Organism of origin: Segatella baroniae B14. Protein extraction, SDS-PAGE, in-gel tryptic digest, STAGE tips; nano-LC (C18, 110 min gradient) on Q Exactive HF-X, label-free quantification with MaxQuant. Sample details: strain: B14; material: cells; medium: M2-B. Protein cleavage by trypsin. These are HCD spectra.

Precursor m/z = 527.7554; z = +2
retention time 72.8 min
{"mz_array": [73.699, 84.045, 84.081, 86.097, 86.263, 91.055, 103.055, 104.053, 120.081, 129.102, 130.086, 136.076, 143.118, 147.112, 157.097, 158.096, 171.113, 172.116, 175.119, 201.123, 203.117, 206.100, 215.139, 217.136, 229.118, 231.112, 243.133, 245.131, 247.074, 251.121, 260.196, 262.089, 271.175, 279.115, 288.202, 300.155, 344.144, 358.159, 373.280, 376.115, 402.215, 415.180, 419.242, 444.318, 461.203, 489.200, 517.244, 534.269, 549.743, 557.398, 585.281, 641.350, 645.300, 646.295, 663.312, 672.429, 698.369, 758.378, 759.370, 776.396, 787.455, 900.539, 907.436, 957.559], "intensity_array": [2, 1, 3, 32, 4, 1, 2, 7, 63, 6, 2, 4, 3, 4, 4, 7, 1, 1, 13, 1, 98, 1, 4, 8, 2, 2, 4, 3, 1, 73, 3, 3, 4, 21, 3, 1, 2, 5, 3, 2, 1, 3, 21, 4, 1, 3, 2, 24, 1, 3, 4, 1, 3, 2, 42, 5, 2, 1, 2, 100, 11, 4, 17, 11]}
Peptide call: FMLEDMIR
ID confidence: confident, 99%
PTMs: none | Formula: C46H75N11O13S2 | Calculated mass: 1053.4987 Da | Matched intensity: 68% | Protein match: Endopeptidase PepO (pepO, D8DYM9) | Position in protein: 437-444 | Protein's organism: Segatella baroniae | Measured neutral mass: 1053.496 Da | Residues the ladder does not order: none
Assignments: [(84.045, "immonium E-H2O"), (86.097, "immonium L/I"), (104.053, "immonium M"), (120.081, "immonium F"), (175.119, "y1"), (215.139, "int. LE-CO"), (217.136, "int. ML-CO"), (243.133, "int. LE"), (245.131, "int. ML"), (247.074, "int. DM"), (251.121, "a2"), (271.175, "y2-NH3"), (279.115, "b2"), (288.202, "y2"), (358.159, "int. LED"), (376.115, "int. EDM"), (402.215, "y3-NH3"), (419.242, "y3"), (489.200, "int. MLED"), (517.244, "y4-NH3"), (534.269, "y4"), (645.300, "y5-H2O"), (663.312, "y5"), (758.378, "y6-H2O"), (759.370, "y6-NH3"), (776.396, "y6"), (907.436, "y7")]